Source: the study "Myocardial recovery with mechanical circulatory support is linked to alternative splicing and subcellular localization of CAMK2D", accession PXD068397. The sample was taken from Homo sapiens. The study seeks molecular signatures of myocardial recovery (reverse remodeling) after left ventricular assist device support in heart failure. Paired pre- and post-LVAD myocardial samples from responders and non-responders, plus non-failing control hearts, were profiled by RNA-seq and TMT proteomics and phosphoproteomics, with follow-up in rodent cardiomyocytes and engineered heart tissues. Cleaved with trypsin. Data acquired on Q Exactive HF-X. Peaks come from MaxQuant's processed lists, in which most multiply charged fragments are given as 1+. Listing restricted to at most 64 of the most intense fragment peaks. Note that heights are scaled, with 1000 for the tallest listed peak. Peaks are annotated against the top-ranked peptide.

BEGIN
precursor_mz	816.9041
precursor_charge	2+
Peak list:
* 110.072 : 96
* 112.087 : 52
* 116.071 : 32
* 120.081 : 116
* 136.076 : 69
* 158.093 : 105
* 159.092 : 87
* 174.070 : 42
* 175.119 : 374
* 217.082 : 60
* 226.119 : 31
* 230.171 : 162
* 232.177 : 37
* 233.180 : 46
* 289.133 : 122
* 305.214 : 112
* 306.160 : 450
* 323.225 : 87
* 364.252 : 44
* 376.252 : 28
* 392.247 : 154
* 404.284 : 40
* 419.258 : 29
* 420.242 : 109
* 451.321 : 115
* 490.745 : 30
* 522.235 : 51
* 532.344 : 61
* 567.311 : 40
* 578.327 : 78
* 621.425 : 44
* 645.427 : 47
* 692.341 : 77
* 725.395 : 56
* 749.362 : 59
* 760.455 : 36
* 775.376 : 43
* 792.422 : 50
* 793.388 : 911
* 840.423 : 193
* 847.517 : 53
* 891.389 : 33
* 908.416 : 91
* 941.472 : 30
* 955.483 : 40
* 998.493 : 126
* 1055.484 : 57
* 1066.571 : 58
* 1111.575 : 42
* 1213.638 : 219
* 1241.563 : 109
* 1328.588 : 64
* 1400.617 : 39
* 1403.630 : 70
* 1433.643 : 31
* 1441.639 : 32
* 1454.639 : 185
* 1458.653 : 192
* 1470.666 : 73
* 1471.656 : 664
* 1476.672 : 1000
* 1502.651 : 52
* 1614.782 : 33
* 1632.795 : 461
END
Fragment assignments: [(175.119, "y1 +R"), (306.160, "y2 +M"), (522.235, "y4 +SE"), (692.341, "y6 +GL"), (793.388, "y7 +T"), (908.416, "y8 +D"), (1055.484, "y9 +F"), (1241.563, "y10 +W"), (392.247, "b1 +[TMTpro]-S"), (578.327, "b2 +W"), (725.395, "b3 +F"), (840.423, "b4 +D"), (941.472, "b5 +T"), (998.493, "b6 +G"), (1111.575, "b7 +L"), (158.093, "y1-NH3"), (289.133, "y2-NH3"), (775.376, "y7-H2O"), (891.389, "y8-NH3"), (364.252, "a1"), (1632.795, "precursor"), (217.082, "int. DT"), (112.087, "R-NH3 immonium"), (120.081, "F immonium"), (159.092, "W immonium"), (305.214, "tag ion")]
Candidate peptides:
  [TMTpro]-SWFDTGLSEMR, probability 99%
Modifications: a TMTpro tag on the N-terminus | Molecular formula: C66[13C]7H110N16[15N]2O22S | Precursor error: -0.1 ppm | Share of listed intensity explained: 50% | Backbone bonds with an ion: 9 of 10 | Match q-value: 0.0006 | Taxon: Homo sapiens | Precursor neutral mass: 1631.794 Da | Specificity: one end was not made by the enzyme | Residues whose order the peaks leave open: S8-E9